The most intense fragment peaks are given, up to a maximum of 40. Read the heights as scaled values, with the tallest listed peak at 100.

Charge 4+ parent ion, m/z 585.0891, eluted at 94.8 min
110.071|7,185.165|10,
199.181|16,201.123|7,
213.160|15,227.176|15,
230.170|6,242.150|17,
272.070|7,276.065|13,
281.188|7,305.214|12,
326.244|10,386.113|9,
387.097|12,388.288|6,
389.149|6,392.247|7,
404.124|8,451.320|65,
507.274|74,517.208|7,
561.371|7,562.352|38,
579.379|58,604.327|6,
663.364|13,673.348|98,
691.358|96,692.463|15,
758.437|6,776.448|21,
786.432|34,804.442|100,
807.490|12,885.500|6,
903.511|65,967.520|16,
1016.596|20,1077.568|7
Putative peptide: [+304.2071]-SDPSIVLLLQC[+57.0215]DIQK[+304.2071] (firm, 99%)
Modified residues: a TMTpro tag on the N-terminus, carbamidomethylation on C11 and a TMTpro tag on K15 | Calculated mass: 2336.3271 Da | Precursor error: +0.1 ppm | Explained intensity: 94% | Bonds covered: 12 of 14 | Source protein: Visinin-like protein 1 (Vsnl1, P62762) | Protein's organism: Rattus norvegicus | Stretches of unproven order: L8-Q10
Assignments:
110.071|7 (unassigned),185.165|10 (IV-CO internal),
199.181|16 (LL-CO internal),201.123|7 (SI internal),
213.160|15 (IV internal),227.176|15 (LL internal),
230.170|6 (unassigned),242.150|17 (LQ internal),
272.070|7 (unassigned),276.065|13 (C[+57.0215]D internal),
281.188|7 (unassigned),305.214|12 (whole tag),
326.244|10 (IVL internal),386.113|9 (unassigned),
387.097|12 (unassigned),388.288|6 (unassigned),
389.149|6 (C[+57.0215]DI internal),392.247|7 (b1),
404.124|8 (QC[+57.0215]D internal),451.320|65 (y1),
507.274|74 (b2),517.208|7 (LQC[+57.0215]D internal),
561.371|7 (y2-H2O),562.352|38 (y2-NH3),
579.379|58 (y2),604.327|6 (b3),
663.364|13 (a4),673.348|98 (b4-H2O),
691.358|96 (b4),692.463|15 (y3),
758.437|6 (unassigned),776.448|21 (a5),
786.432|34 (b5-H2O),804.442|100 (b5),
807.490|12 (y4),885.500|6 (b6-H2O),
903.511|65 (b6),967.520|16 (y5),
1016.596|20 (b7),1077.568|7 (y6-H2O)

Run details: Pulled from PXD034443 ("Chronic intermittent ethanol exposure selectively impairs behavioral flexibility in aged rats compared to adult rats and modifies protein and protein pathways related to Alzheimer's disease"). Sample: Rattus norvegicus. Sample details: material: hippocampus; time: aged (70 weeks old at start); tmt mix: ethanol gavage and water gavage rats; fraction: 8. Enzymatic digestion was performed using trypsin. The instrument used was Q Exactive HF.